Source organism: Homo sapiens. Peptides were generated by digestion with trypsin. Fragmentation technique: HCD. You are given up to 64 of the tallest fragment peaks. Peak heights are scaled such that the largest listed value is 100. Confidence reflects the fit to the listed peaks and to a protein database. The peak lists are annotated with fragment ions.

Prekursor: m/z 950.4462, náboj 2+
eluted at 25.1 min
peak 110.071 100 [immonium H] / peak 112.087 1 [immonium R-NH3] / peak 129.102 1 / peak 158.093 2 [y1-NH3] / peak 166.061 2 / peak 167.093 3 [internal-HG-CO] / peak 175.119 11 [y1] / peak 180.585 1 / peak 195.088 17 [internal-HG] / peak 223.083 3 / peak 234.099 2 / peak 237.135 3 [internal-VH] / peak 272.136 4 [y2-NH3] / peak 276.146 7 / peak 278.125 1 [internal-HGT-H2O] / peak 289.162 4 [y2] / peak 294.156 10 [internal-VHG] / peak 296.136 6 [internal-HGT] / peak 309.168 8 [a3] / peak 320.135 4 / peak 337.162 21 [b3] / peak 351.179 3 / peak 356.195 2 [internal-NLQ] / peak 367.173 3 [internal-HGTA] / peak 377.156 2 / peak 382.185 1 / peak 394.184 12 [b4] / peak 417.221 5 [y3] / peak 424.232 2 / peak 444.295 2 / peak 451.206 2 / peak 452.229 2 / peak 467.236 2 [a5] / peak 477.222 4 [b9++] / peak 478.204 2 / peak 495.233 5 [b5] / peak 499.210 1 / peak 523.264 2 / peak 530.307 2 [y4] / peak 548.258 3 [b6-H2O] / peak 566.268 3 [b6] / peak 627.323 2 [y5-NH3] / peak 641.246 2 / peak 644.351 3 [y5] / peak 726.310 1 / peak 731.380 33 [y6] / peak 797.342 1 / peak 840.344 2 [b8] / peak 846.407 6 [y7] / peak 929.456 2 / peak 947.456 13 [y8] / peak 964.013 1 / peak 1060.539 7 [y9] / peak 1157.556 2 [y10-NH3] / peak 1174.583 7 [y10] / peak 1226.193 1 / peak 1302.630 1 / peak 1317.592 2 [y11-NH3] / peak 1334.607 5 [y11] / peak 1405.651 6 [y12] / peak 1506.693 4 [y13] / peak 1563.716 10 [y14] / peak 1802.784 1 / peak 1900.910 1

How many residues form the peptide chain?
Peptide length = 17 residues.

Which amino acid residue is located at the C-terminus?
Arginine (R)

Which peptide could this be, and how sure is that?
[+43.0058]-GVHGTAC[+57.0215]NLTDSNLQNR [very high, 99%]